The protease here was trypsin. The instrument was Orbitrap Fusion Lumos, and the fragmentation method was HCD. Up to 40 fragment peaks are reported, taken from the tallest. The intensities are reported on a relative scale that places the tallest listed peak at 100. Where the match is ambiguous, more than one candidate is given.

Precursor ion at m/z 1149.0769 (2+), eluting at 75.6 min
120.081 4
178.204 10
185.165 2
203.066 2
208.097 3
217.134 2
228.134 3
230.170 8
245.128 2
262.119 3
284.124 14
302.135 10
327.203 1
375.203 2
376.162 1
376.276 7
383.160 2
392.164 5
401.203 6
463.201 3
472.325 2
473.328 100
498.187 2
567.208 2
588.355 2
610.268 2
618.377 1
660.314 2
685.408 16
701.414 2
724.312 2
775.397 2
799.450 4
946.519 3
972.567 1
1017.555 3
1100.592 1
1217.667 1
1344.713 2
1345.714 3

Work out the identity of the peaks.
y1 +K(tmt): 376.28
y2 +P: 473.33
y3 +D: 588.36
y4 +P: 685.41
y5 +N: 799.45
y6 +F: 946.52
y7 +A: 1017.56
b2 +DS: 203.07
b3 +V: 302.14
b4 +V: 401.20
b7 +LNF: 775.40
y8-CH4SO: 1100.59
y10-CH4SO: 1344.71
b3-H2O: 284.12
int. PF-CO: 217.13
int. LN: 228.13
int. PF: 245.13
int. NF: 262.12
int. VLN: 327.20
int. LNF: 375.20
int. NFN: 376.16
int. PFM(ox): 392.16
int. PFM(ox)A: 463.20
int. PFM(ox)AF: 610.27
int. PFM(ox)AFN: 724.31
F immonium: 120.08
tag ion: 230.17
y10-CH4SO 13C: 1345.71

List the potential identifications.
DSVVLNFNPFM(ox)AFNPDPK(tmt), probability 0.98